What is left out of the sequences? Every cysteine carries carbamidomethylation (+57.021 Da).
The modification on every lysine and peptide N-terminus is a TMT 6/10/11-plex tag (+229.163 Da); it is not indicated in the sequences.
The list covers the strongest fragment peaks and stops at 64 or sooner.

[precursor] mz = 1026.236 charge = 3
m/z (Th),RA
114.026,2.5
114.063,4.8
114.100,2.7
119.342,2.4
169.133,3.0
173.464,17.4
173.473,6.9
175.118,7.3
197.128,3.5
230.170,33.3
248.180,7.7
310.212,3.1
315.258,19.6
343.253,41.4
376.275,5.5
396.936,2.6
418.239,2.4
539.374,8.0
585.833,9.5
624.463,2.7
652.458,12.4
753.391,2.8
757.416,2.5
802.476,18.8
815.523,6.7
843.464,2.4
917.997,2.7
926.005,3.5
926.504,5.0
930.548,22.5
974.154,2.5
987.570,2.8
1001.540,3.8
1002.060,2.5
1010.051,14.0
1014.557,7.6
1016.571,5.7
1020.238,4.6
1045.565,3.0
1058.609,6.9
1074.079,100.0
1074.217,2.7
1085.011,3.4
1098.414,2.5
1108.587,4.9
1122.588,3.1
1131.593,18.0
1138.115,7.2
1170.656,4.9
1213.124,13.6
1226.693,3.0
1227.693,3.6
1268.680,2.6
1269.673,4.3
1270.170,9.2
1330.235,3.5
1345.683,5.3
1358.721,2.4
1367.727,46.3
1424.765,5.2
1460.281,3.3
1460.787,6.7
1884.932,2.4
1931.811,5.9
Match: LPVLYN(+0.98)GAPAPQLGLGDRPDSLAIVSGR - probable
Chemical formula: C135[13C]4H227N36[15N]O41
Monoisotopic mass: 3075.6920 Da
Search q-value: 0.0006
From protein: Putative GTP binding protein (CTHT_0012160, G0S131)
Location: 44-71
Order not shown by the fragments: P2-V3, P9-A10, P11-D17, P19-D20, S21-I24, V25-G27
Ion assignments: internal PV-CO (169.133), y1 (175.118), internal PV (197.128), intact tag (230.170), internal PVL (310.212), a1 (315.258), b1 (343.253), y4 (418.239), b3 (539.374), y11^2 (585.833), a4 (624.463), b4 (652.458), y8 (802.476), b5 (815.523), y18^2 (926.005), y18^2+i (926.504), b6 (930.548), b7 (987.570), y20-NH3^2 (1001.540), y20^2 (1010.051), y10 (1014.557), p-H2O^3 (1020.238), y21^2 (1045.565), b8 (1058.609), y22^2 (1074.079), y23-H2O^2 (1122.588), y23^2 (1131.593), b20^2 (1138.115), y11 (1170.656), y24^2 (1213.124), b10 (1226.693), b10+i (1227.693), y25^2 (1269.673), y25^2+i (1270.170), b24^2 (1330.235), y27-H2O^2 (1358.721), y27^2 (1367.727)

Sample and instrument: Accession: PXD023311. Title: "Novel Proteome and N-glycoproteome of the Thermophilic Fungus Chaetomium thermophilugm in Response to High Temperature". This sample is of Thermochaetoides thermophila origin. Conditions of this sample: strain: CGMCC 3.17990; material: mycelium; medium: CCM medium; time: 3 days growth; temperature: 30, 50 and 55 °C mixed in one TMT set; fraction: 15. Digested with trypsin. How were the spectra acquired? On Q Exactive Plus, using HCD.